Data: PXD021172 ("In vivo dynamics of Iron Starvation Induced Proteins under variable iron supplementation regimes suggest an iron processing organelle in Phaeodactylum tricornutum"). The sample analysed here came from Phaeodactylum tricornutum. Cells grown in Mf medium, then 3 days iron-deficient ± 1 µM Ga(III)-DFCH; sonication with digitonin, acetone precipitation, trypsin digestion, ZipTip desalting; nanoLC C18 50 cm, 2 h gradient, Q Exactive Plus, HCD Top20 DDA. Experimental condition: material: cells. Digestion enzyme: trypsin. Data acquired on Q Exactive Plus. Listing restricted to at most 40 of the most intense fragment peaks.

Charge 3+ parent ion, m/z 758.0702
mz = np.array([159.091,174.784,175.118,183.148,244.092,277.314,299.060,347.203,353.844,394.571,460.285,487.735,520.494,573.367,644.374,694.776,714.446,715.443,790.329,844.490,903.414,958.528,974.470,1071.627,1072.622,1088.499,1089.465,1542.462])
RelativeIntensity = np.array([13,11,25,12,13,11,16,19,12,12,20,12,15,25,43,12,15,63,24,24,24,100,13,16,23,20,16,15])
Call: (cam)-TPGFSGADLANLLNEAAILATR
Chance of being right: 40%
Runners-up: TPGFSGAD(cam)LANLLNEAAILATR [20%]
Same sequence; the site is what is uncertain.
Neutral mass: 2271.189 Da
Interpreted peaks under the best match: 958.528 [y_9+], 715.443 [y_7+], 175.118 [y_1+], 573.367 [y_5+], 844.490 [y_8+], 903.414 [b_9+], 790.329 [b_8+], 460.285 [y_4+], 1088.499 [b_11+], 347.203 [y_3+], 1071.627 [y_10+], 244.092 [internal-NE], 974.470 [b_10+]